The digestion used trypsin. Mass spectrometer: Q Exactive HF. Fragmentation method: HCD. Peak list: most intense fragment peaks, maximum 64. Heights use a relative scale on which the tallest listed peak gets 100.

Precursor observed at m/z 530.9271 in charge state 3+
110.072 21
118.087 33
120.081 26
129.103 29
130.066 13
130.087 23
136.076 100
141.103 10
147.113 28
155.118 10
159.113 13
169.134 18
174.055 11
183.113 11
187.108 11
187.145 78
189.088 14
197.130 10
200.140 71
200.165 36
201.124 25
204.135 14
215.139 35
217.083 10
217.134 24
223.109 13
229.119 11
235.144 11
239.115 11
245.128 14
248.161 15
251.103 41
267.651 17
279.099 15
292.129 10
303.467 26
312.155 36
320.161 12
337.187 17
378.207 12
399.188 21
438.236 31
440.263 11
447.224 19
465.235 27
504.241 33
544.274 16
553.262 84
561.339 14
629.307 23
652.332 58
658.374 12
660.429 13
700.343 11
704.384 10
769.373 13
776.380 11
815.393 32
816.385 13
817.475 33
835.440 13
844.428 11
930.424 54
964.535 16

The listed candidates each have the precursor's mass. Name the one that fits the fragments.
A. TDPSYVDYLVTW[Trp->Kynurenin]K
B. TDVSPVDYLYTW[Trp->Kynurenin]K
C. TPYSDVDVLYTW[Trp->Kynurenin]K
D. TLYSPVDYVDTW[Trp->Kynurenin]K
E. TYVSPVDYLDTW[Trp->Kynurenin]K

Best fit: D
Matching the b and y ions to the spectrum gives 4 for A, 4 for B, 3 for C, 11 for D and 4 for E.

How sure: 0.90
Identified fragments:
* 129.103 = y1-H2O
* 130.087 = y1-NH3
* 136.076 = Y immonium
* 147.113 = y1
* 187.145 = a2
* 189.088 = int(DT-CO)
* 197.130 = b2-H2O
* 215.139 = b2
* 217.083 = int(DT)
* 223.109 = int(YS-CO)
* 251.103 = int(YS)
* 279.099 = int(DY)
* 292.129 = int(TW[Trp->Kynurenin])
* 312.155 = int(PVD)
* 320.161 = y2-NH3
* 337.187 = y2
* 378.207 = b3
* 399.188 = int(SPVD)
* 438.236 = y3
* 447.224 = b4-H2O
* 465.235 = b4
* 544.274 = b5-H2O
* 553.262 = y4
* 652.332 = y5
* 776.380 = b7
* 815.393 = y6
* 930.424 = y7